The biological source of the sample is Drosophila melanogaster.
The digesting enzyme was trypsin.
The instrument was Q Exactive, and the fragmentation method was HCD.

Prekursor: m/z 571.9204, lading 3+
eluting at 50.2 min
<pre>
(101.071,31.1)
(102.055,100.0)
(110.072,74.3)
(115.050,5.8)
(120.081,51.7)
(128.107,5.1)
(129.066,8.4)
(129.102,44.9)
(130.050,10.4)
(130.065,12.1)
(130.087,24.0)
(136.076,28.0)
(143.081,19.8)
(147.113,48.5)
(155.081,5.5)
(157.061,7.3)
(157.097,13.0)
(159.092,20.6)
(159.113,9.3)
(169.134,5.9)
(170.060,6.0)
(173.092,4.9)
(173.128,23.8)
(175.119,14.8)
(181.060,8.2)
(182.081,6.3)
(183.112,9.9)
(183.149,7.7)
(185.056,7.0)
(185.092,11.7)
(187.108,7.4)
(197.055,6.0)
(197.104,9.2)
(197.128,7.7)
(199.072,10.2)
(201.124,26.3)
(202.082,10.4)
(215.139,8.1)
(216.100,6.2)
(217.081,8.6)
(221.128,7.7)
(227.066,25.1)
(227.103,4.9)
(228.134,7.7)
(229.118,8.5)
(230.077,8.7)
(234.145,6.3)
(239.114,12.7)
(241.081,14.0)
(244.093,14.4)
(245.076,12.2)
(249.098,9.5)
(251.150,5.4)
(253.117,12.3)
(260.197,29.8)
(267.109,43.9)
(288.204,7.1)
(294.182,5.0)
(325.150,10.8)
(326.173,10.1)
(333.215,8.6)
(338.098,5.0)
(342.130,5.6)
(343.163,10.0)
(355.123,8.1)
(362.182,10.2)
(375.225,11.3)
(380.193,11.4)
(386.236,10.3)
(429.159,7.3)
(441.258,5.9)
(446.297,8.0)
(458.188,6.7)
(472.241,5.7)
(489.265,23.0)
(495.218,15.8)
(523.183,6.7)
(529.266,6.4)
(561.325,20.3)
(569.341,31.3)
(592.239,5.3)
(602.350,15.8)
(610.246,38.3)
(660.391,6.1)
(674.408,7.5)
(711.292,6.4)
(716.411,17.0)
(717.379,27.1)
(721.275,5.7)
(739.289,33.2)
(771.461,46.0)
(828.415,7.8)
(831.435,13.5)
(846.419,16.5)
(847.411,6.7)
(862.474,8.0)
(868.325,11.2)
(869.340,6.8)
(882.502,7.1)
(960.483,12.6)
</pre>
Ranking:
1. HELDDEEEDLNDLK (confidence 0.99)
Modified residues: none
Molecular formula: C70H108N18O32
Mass error: +1.0 ppm
Share of listed intensity explained: 43%
Bond coverage: 12 of 13
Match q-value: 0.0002
Protein: Ribosome biogenesis protein NOP53 (CG1785, Q9W3C2)
Organism: Drosophila melanogaster
Order not fixed by the main ion series: H1-E2
Peak identities: [(102.06, "imm(E)"), (110.07, "imm(H)"), (129.10, "y1-H2O"), (130.09, "y1-NH3"), (147.11, "y1"), (239.11, "a2"), (249.10, "b2-H2O"), (260.20, "y2"), (267.11, "b2"), (343.16, "int DLN"), (362.18, "b3-H2O"), (375.23, "y3"), (380.19, "b3"), (458.19, "int DLND"), (472.24, "y4-NH3"), (489.27, "y4"), (495.22, "b4"), (592.24, "b5-H2O"), (602.35, "y5"), (610.25, "b5"), (711.29, "a6"), (717.38, "y6"), (721.28, "b6-H2O"), (739.29, "b6"), (828.42, "y7-H2O"), (846.42, "y7"), (868.33, "b7")]